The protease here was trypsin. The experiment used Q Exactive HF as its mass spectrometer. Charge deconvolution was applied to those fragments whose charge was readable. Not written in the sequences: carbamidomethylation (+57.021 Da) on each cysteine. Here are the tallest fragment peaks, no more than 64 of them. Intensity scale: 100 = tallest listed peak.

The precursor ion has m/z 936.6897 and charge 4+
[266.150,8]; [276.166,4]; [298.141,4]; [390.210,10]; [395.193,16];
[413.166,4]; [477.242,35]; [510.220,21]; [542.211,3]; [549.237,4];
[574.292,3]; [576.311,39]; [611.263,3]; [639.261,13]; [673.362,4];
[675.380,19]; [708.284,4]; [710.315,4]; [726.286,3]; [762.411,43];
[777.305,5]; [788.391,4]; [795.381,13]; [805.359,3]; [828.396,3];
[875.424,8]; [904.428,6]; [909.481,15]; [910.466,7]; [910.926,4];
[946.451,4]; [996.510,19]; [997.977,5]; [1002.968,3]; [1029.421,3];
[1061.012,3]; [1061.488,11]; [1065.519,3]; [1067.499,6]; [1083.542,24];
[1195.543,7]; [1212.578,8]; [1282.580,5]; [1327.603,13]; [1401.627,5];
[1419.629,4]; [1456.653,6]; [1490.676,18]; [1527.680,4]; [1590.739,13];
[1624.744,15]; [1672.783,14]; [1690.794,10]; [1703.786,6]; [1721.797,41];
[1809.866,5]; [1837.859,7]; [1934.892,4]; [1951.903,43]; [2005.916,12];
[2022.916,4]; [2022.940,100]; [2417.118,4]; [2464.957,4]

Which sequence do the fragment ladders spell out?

For the precursor at m/z 936.6897 in charge state 4+, the neutral mass is 3742.730 Da.

y ladder as read from the C-terminus, with water plus a proton (19.018) as the base:
y2 276.166: +257.148 = possibly E + K, or R + T (order not shown)
y3 390.210: +114.044 = N
y4 477.242: +87.032 = S
y5 576.311: +99.069 = V
y6 675.380: +99.069 = V
y7 762.411: +87.031 = S
y8 909.481: +147.070 = F
y9 996.510: +87.029 = S
y10 1083.542: +87.032 = S
y11 1212.578: +129.036 = E
y12 1327.603: +115.025 = D
y13 1456.653: +129.050 = E
y14 1527.680: +71.027 = A
y15 1624.744: +97.064 = P
y16 1721.797: +97.053 = P
Step from the last y ion to MH+: 2021.94 = a gap, left open

Take a proton (1.007) as the start and read the b series from the N-terminus:
b(n) 549.237: +548.230 = a gap, left open
b(n) 805.359: +256.122 = maybe Q + Q
b(n) 904.428: +99.069 = V
b(n) 1067.499: +163.071 = Y
b(n) 1195.543: +128.044 = possibly Q, or A + G (order not shown)
b(n) 1282.580: +87.037 = S
b(n) 1419.629: +137.049 = H
b(n) 1490.676: +71.047 = A
b(n) 1690.794: +200.118 = possibly L/I + S, or T + V (order not shown)
b(n) 1837.859: +147.065 = F
b(n) 1951.903: +114.044 = N
b(n) 2022.940: +71.037 = A
b(n) 2417.118: +394.178 = a gap, left open

Sequence with mass gaps: [548.230 Da][256.122 Da]VY[128.044 Da]SHA[200.118 Da]FNAPPAEDESSFSVVSN[257.148 Da].

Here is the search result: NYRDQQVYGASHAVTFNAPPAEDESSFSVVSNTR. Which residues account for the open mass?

548.230 Da is NYRD, whose residues add up to 548.234.
256.122 Da is QQ, whose residues add up to 256.117.
128.044 Da is GA, whose residues add up to 128.059.
200.118 Da is VT, whose residues add up to 200.116.
257.148 Da is TR, whose residues add up to 257.149.
Peptide mass: 3742.725 Da (calculated).

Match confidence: very high, 99%
Peak identities: 266.15 APP internal, 276.17 y2, 298.14 PAE internal, 390.21 y3, 395.19 PPAE internal, 413.17 PAED internal, 477.24 y4, 510.22 PPAED internal, 542.21 PAEDE internal, 549.24 b4, 576.31 y5, 639.26 PPAEDE internal, 675.38 y6, 710.32 b12^2, 762.41 y7, 795.38 b14^2, 805.36 b6, 904.43 b7, 909.48 y8, 910.93 b16-NH3^2, 996.51 y9, 1002.97 b18-H2O^2, 1067.50 b8, 1083.54 y10, 1195.54 b10, 1212.58 y11, 1282.58 b11, 1327.60 y12, 1401.63 b12-H2O, 1419.63 b12, 1456.65 y13, 1490.68 b13, 1527.68 y14, 1624.74 y15, 1672.78 b15-H2O, 1690.79 b15, 1703.79 y16-H2O, 1721.80 y16, 1809.87 a16, 1837.86 b16, 1934.89 b17-NH3, 1951.90 b17, 2005.92 b18-NH3, 2022.94 b18, 2417.12 b22